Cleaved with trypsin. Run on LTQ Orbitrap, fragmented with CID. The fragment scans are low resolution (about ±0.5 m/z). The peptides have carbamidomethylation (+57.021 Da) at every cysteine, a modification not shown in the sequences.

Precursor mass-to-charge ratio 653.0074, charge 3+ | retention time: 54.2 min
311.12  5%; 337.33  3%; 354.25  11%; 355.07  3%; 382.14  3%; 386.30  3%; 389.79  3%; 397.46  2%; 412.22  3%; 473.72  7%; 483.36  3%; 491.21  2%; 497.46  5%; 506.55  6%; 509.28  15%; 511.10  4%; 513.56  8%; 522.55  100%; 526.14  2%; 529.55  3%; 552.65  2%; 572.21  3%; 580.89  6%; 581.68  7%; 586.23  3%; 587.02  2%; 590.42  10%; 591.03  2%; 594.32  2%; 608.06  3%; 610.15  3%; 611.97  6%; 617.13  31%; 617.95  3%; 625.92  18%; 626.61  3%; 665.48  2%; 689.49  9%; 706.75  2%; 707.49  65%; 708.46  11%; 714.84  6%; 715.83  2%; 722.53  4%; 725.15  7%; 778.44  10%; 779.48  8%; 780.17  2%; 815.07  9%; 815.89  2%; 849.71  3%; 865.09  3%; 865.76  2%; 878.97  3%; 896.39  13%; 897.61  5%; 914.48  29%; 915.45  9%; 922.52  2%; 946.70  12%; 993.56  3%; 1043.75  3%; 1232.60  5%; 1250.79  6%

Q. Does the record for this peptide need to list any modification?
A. No reportable modification.

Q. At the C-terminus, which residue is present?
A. Lysine (K).

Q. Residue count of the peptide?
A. 19 residues in total.

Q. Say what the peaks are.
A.
412.22,y4
509.28,y5 +P
707.49,y7 +PT
354.25,y7²⁺
778.44,y8 +A
849.71,y9 +A
946.70,y10 +P
1043.75,y11 +P
522.55,y11²⁺
815.07,y16²⁺
506.55,b9²⁺
590.42,b11²⁺ +PA
1250.79,b12 +A
625.92,b12²⁺
725.15,b14²⁺ +PT
689.49,y7-H2O
513.56,y11-H2O²⁺
896.39,b8-H2O
993.56,b9-H2O
617.13,b12-H2O²⁺
914.48,b8 or y18²⁺
708.46,y7 13C

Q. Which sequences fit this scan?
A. EAQAEKQEPPAAPTPPPAK (confidence 0.99)

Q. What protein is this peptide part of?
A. Cell cycle exit and neuronal differentiation 1 (CEND1, Q08DC9), residues 40 to 58.

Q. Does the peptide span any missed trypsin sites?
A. It contains 1, located after K6.

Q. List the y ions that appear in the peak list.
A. y4, y5, y7, y8, y9, y10, y11 and y16.

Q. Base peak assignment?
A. What appears at m/z 522.55 is y11²⁺, namely the last 11 residues (PPAAPTPPPAK), charge 2+.